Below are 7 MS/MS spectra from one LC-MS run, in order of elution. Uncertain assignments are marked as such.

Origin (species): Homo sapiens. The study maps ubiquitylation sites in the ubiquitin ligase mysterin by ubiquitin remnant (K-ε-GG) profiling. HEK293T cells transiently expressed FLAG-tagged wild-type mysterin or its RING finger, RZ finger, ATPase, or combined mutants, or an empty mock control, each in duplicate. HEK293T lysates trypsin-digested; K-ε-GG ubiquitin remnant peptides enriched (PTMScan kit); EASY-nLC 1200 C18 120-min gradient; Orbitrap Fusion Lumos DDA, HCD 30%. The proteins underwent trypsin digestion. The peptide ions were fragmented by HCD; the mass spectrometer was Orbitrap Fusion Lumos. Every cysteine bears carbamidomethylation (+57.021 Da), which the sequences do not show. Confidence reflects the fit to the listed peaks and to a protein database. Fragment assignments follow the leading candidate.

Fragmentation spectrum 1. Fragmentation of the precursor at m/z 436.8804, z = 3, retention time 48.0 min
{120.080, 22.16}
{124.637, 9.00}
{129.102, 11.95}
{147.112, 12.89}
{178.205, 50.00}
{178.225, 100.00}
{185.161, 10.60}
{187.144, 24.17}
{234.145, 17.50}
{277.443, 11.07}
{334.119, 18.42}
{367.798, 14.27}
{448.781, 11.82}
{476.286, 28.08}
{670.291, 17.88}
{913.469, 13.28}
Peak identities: y3 476.286, b2 334.119, y2 234.145, y1 147.112, y1-H2O 129.102
Ranked matches:
1. M[+15.9949]WLGDDVK[+114.0429]SK 0.90
Chemical formula: C56H89N15O19S
Monoisotopic mass: 1307.6180 Da
Precursor mass error: +1.1 ppm
Share of listed intensity explained: 24%
From protein: Bifunctional UDP-N-acetylglucosamine 2-epimerase/N-acetylmannosamine kinase (GNE, Q9Y223)
Organism: Homo sapiens
Precursor neutral mass: 1307.619 Da

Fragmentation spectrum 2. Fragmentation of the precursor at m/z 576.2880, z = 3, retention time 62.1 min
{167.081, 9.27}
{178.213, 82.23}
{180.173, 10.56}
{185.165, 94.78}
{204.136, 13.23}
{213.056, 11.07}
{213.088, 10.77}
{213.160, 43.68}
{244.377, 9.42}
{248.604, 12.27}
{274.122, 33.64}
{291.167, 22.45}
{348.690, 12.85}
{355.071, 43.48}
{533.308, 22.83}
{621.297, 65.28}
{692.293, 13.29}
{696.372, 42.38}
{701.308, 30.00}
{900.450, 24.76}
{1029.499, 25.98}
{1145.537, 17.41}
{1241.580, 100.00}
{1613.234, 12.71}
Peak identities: y10 1241.580, a2 185.165, y10++ 621.297, b2 213.160, y5 696.372, internal-IC 274.122, y11++ 701.308, y8 1029.499, y7 900.450, y4 533.308, y3 291.167, y11-H2O++ 692.293, y2 204.136, y5++ 348.690, internal-PD 213.088
Ranked matches:
1. LVICPDEGFYK[+114.0429]SGK 0.99
Chemical formula: C77H119N19O24S
Monoisotopic mass: 1725.8396 Da
Precursor mass error: +1.5 ppm
Share of listed intensity explained: 73%
From protein: NEDD8-conjugating enzyme Ubc12 (UBE2M, P61081)
Organism: Homo sapiens
Precursor neutral mass: 1725.842 Da

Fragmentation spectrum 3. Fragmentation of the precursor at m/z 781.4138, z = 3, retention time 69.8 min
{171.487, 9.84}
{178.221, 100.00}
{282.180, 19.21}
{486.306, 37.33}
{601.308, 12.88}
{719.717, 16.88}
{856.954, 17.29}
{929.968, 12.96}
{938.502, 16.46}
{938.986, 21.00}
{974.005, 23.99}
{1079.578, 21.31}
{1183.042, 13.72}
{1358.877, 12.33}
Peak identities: y4 486.306, y16++ 974.005, internal-PLA 282.180, y14++ 856.954, y18+++ 719.717, y15++ 938.502, y15-NH3++ 929.968
Ranked matches:
1. ANPLAYGISHK[+114.0429]AYQIDPTLR 0.60
Precursor neutral mass: 2341.220 Da

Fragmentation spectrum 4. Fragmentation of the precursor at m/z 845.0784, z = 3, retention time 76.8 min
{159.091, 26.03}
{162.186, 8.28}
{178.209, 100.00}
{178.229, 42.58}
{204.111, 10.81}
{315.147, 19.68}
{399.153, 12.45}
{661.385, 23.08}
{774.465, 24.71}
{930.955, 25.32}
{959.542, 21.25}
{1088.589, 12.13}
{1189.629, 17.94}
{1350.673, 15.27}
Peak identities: W immonium 159.091, y15++ 930.955, y5 774.465, y4 661.385, y7 959.542, b2 315.147, y9 1189.629, internal-PADD 399.153, y8 1088.589
Ranked matches:
1. WQASSLPADDLCTENAIMLK[+114.0429]R 0.90
Chemical formula: C107H173N31O36S2
Monoisotopic mass: 2532.2101 Da
Precursor mass error: +1.3 ppm
Share of listed intensity explained: 51%
From protein: Cytoplasmic dynein 1 heavy chain 1 (DYNC1H1, Q14204)
Organism: Homo sapiens
Precursor neutral mass: 2532.213 Da

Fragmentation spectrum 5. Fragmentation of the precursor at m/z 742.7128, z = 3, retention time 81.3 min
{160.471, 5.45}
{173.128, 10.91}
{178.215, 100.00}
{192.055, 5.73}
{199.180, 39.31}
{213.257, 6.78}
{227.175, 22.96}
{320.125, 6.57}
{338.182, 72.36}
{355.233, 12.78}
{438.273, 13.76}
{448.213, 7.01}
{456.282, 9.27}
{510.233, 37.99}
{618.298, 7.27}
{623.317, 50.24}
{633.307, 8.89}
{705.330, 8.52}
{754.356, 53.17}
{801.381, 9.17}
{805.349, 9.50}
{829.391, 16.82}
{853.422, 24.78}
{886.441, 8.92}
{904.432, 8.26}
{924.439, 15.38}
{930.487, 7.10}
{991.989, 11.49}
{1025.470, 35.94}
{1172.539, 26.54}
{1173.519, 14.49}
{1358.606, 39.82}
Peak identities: y2 338.182, y6 754.356, y5 623.317, y12 1358.606, a2 199.180, y4 510.233, y9 1025.470, y10 1172.539, y7 853.422, b2 227.175, y14++ 829.391, b4-H2O 438.273, b3 355.233, b4 456.282, internal-FGD 320.125
Ranked matches:
1. LLQTIGK[+114.0429]GEFGDVMLGDYR 0.99
Chemical formula: C98H156N26O31S
Monoisotopic mass: 2225.1151 Da
Precursor mass error: +0.7 ppm
Share of listed intensity explained: 65%
From protein: Tyrosine-protein kinase CSK (CSK, P41240)
Organism: Homo sapiens
Precursor neutral mass: 2225.117 Da

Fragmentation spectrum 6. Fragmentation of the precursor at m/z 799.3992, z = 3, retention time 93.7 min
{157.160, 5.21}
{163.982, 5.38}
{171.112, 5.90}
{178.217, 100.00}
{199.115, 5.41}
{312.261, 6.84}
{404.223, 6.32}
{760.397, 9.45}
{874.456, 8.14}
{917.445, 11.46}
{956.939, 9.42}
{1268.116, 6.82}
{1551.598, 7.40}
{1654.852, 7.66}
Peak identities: b7 760.397, y15++ 956.939, b2 171.112
Ranked matches:
1. AVISLM[+15.9949]EMGFDEK[+114.0429]EVIDALR 0.45
2. AVISLMEM[+15.9949]GFDEK[+114.0429]EVIDALR 0.10
Localization is not certain.
Precursor neutral mass: 2395.176 Da

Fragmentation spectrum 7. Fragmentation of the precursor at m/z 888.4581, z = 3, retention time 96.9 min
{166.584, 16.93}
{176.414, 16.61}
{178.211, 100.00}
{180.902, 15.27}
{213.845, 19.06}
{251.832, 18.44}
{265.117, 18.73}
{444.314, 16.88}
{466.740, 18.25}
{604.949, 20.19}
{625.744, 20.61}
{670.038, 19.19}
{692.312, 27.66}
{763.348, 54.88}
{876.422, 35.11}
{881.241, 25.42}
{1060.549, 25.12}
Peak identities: y5 763.348, y6 876.422, y4 692.312, y8 1060.549
Ranked matches:
1. LESLDISNTSITDITALLACK[+114.0429]DR 0.60
Precursor neutral mass: 2662.352 Da